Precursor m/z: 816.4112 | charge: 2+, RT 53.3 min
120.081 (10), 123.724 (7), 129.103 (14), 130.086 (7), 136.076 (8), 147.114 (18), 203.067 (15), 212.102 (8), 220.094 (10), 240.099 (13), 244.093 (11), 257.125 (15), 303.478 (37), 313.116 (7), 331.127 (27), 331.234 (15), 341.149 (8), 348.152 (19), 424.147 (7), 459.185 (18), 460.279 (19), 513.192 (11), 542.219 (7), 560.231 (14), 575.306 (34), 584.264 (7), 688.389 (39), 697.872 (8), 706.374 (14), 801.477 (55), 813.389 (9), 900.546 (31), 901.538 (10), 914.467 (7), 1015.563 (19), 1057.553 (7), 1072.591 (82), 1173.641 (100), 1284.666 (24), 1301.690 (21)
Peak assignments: y11 (1173.641), y10 (1072.591), y7 (801.477), y6 (688.389), y5 (575.306), y8 (900.546), b3 (331.127), y12-NH3 (1284.666), y12 (1301.690), y9 (1015.563), y4 (460.279), y1 (147.114), b4 (459.185), y3 (331.234), b2 (203.067), int QQ (257.125), y13-H2O++ (706.374), b5 (560.231), y1-H2O (129.103), int DQ (244.093), y1-NH3 (130.086), b5-H2O (542.219), b3-H2O (313.116)
Possible sequences:
- SDQQTGDVLLDEALK - 0.99
Modified residues: none
Theoretical neutral mass: 1630.8050 Da
Mass error: +1.7 ppm
Cleavages seen: 12 of 14
Protein: Golgi phosphoprotein 3 homolog sauron (sau, Q9VQ93)
Protein's organism: Drosophila melanogaster
Order not fixed by the main ion series: S1-D2, A13-L14

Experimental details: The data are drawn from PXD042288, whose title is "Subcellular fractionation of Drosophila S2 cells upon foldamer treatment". Material from Drosophila melanogaster was analysed. Experimental condition: material: cultured cells; medium: Schneider's Drosophila medium; time: 48 h. Proteins were cut into peptides with trypsin. Instrument and fragmentation method: Q Exactive HF, HCD.